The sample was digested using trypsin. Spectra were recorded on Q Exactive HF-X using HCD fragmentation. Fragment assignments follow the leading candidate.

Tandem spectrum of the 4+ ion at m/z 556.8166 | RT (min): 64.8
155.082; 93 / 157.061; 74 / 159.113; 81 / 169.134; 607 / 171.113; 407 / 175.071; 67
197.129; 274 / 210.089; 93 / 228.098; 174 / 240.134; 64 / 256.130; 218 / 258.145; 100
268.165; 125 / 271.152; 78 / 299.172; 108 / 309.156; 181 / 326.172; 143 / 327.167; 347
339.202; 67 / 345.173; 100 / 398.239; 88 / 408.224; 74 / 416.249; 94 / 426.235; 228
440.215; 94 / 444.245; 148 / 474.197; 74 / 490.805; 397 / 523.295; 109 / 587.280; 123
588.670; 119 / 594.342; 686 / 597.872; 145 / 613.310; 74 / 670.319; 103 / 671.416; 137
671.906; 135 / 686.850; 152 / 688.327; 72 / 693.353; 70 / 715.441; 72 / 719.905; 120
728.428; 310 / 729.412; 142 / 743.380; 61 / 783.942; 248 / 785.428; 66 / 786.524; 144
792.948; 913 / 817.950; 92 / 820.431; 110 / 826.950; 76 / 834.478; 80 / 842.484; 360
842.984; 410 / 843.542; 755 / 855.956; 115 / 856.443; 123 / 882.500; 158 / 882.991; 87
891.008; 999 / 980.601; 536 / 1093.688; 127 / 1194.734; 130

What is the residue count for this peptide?
Peptide length = 21 residues.

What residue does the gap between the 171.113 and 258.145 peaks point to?
That is a gap of 87.032, so it matches serine (S) (residue mass 87.032).

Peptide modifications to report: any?
No reportable modification.

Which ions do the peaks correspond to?
157.061  int(SS-H2O)
169.134  int(VP-CO)
171.113  b2
175.071  int(SS)
197.129  int(VP)
240.134  b3-H2O
258.145  b3
326.172  int(PVE)
327.167  b4-H2O
416.249  a5
426.235  b5-H2O
440.215  int(PVEN)
444.245  b5
490.805  y9++
523.295  b6-H2O
587.280  int(PVENF)
594.342  y16+++
597.872  y11++
688.327  int(PVENFT)
728.428  y13++
783.942  y14-H2O++
786.524  y7
792.948  y14++
842.484  y15++
842.984  y15++ M+1
843.542  y8
882.500  y16-NH3++
891.008  y16++
980.601  y9
1093.688  y10
1194.734  y11

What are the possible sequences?
VASSVPVENFTIHGGLSRILK
Posterior probability: 0.99